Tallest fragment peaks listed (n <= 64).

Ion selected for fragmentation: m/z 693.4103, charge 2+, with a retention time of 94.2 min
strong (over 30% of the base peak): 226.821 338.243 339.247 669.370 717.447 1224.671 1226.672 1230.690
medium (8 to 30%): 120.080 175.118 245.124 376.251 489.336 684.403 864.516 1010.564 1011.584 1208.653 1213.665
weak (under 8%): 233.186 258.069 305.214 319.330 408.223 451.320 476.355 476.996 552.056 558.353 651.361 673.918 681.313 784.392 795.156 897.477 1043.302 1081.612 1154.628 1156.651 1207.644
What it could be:
- [TMTpro]-ALLDFFLSR (confident, 99%)
Formula: C60[13C]7H105N13[15N]2O16
Calculated monoisotopic mass: 1384.8039 Da
Backbone bonds with an ion: 7 of 8
Residues the ladder does not order: L7-S8
Labelled peaks:
  175.118 y(1)+
  669.370 y(5)+
  784.392 y(6)+
  897.477 y(7)+
  1010.564 y(8)+
  376.251 b(1)+
  489.336 b(2)+
  717.447 b(4)+
  864.516 b(5)+
  1011.584 b(6)+
  245.124 y(2)-NH3+
  651.361 y(5)-H2O+
  684.403 precursor-H2O++
  120.080 immonium F
  305.214 intact tag

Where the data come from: For digestion, trypsin was used. Spectrometer: Orbitrap Fusion Lumos.